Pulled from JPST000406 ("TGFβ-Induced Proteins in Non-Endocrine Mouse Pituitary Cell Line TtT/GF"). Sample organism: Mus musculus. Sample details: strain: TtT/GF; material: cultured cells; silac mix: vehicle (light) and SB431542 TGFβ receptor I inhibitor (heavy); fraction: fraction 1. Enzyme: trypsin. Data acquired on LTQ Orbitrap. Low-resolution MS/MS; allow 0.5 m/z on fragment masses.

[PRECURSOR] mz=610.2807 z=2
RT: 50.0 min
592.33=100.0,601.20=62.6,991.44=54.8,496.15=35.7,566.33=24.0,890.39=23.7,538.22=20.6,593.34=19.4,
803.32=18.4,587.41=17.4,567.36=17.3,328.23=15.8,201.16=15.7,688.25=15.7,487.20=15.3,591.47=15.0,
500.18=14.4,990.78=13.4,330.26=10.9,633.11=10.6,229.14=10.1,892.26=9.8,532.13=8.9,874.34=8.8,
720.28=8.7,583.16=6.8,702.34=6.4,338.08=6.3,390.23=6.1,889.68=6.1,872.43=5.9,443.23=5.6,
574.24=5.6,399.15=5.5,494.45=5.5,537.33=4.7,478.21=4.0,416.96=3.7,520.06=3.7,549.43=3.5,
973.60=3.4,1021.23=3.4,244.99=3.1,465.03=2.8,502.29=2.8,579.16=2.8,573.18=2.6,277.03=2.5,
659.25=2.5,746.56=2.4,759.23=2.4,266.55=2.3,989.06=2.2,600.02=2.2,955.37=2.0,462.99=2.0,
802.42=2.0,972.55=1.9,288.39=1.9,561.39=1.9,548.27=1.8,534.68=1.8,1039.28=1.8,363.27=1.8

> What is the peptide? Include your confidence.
{"DITSDTSGDFR(+6)": 0.99}

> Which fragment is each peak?
328.23 y2
443.23 y3
500.18 y4
587.41 y5
688.25 y6
803.32 y7
890.39 y8
991.44 y9
496.15 y9 2+
229.14 b2
330.26 b3
532.13 b5
633.11 b6
720.28 b7
892.26 b9
872.43 y8-H2O
487.20 y9-H2O 2+
399.15 b4-H2O
702.34 b7-H2O
759.23 b8-H2O
874.34 b9-H2O
201.16 a2
601.20 prec-H2O 2+

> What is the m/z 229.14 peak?
The signal at m/z 229.14 is annotated b2: the first 2 residues (DI), charge 1+.

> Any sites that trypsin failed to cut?
Count: 0.